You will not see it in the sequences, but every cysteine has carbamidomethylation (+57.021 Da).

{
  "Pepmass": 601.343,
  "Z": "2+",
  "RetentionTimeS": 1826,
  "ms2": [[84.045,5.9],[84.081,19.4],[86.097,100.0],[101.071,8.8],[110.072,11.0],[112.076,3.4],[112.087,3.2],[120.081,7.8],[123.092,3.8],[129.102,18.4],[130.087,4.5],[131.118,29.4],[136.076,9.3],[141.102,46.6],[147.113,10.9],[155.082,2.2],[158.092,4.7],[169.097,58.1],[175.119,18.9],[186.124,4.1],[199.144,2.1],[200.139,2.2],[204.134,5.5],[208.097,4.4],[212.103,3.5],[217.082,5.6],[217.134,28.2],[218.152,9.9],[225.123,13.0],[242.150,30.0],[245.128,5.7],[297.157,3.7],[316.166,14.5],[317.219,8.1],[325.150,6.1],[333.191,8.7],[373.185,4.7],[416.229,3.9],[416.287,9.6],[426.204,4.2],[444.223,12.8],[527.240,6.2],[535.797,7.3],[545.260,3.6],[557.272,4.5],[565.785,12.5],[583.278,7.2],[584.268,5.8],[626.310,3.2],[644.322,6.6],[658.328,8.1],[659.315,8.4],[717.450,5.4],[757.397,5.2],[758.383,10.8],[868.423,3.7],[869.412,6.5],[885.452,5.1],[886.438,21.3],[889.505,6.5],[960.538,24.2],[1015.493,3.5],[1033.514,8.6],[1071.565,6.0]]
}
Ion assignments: 147.113 y1 | 218.152 y2 | 317.219 y3 | 416.287 y4 | 717.450 y7 | 889.505 y9 | 960.538 y10 | 242.150 b2 | 129.102 y1-18 | 130.087 y1-17 | 200.139 y2-18 | 1071.565 y11-17 | 535.797 y11-18^2+ | 225.123 b2-17 | 84.045 Q-17 immonium | 84.081 K-17 immonium | 86.097 L/I immonium | 101.071 Q immonium
Assignment: IQAGDTTVVVAK - 99%
Mods: none | Elemental formula: C52H92N14O18 | Bonds covered: 7 of 11 | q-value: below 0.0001 | Source protein: DUF4340 domain-containing protein (MXAN_0446, Q1DF57) | Residues: 337-348 | Species: Myxococcus xanthus

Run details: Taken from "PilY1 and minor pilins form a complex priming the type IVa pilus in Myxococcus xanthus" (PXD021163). In terms of species, the sample is from Myxococcus xanthus DK 1622. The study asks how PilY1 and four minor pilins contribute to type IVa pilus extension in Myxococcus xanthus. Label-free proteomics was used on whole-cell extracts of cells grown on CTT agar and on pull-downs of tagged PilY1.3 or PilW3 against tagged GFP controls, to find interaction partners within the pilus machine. Conditions of this sample: strain: DK1622 derivative. Proteins were proteolysed with trypsin. The peptides were measured on Q Exactive.